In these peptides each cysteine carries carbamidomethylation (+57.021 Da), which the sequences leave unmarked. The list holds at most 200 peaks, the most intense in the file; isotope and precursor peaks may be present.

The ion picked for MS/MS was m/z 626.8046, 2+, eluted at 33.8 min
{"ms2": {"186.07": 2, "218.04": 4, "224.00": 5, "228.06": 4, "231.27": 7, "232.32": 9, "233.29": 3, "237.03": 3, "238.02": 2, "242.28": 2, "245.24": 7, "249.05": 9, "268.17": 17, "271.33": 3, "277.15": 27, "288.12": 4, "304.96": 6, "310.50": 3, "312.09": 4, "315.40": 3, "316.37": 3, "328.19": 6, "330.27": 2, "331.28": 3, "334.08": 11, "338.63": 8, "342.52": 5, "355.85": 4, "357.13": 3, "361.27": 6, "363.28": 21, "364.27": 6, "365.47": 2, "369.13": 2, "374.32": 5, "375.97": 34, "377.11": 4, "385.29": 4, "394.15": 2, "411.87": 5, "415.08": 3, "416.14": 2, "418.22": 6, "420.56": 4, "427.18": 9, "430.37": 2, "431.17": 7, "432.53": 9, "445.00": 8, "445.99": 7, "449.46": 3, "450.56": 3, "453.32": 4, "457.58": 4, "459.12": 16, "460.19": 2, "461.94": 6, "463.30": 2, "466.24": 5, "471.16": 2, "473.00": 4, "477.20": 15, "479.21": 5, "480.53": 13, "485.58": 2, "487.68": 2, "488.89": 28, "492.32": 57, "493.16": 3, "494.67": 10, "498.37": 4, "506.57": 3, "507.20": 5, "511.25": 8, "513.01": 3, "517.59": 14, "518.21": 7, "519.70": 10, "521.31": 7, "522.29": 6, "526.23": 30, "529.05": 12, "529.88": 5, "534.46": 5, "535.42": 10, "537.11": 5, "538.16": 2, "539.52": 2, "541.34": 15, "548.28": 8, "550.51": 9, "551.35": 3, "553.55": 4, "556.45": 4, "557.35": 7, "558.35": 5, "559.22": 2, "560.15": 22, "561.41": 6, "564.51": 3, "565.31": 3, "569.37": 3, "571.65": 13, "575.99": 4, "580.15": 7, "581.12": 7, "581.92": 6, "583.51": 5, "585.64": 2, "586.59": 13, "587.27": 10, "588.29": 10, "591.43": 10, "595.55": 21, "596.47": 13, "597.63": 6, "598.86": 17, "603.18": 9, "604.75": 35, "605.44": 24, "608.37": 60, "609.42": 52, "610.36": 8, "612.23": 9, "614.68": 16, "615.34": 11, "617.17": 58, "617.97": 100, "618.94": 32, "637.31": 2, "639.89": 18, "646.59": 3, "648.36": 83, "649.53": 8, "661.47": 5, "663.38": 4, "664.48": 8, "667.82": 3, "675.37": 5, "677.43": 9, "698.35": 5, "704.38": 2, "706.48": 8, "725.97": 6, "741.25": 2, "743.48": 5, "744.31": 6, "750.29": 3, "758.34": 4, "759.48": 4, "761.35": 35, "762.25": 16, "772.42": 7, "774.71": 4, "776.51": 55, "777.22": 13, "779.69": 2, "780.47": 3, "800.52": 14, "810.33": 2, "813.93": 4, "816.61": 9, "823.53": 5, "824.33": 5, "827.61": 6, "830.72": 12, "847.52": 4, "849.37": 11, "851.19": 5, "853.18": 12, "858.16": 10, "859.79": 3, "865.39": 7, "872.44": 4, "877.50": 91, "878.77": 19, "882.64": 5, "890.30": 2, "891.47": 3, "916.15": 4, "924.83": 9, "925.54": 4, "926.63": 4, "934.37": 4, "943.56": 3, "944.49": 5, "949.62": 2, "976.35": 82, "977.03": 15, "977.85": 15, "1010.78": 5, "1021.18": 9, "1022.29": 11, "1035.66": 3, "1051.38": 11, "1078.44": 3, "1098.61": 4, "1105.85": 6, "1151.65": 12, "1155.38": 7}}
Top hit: FEVTQGVEMGR
P(correct): 0.99
Not ruled out: none in contention
Molecular formula: C53H85N15O18S | Mass error: +2.3 ppm | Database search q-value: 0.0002 | Observed mass: 1251.595 Da | Stretches of unproven order: F1-E2, G10-R11
Ions assigned: 232.32 -> y2, 249.05 -> a2, 277.15 -> b2, 363.28 -> y3, 364.27 -> y3+i, 375.97 -> b3, 377.11 -> b3+i, 477.20 -> b4, 488.89 -> y9^2, 492.32 -> y4, 493.16 -> y4+i, 587.27 -> b5-18, 591.43 -> y5, 605.44 -> b5, 617.97 -> parent-18^2, 648.36 -> y6, 649.53 -> y6+i, 743.48 -> b7-18, 761.35 -> b7, 762.25 -> b7+i, 776.51 -> y7, 872.44 -> b8-18, 877.50 -> y8, 976.35 -> y9

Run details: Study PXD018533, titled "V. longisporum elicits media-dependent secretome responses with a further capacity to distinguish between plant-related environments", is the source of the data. The sample was taken from Verticillium longisporum. The sample: strain: Vl43; material: culture supernatant (exoproteome); medium: simulated xylem medium; time: 4 days in test medium after 4 days pre-culture. Digestion enzyme: trypsin. MS/MS on LTQ Orbitrap Velos, fragmentation by CID. Low-resolution MS/MS; allow 0.5 m/z on fragment masses.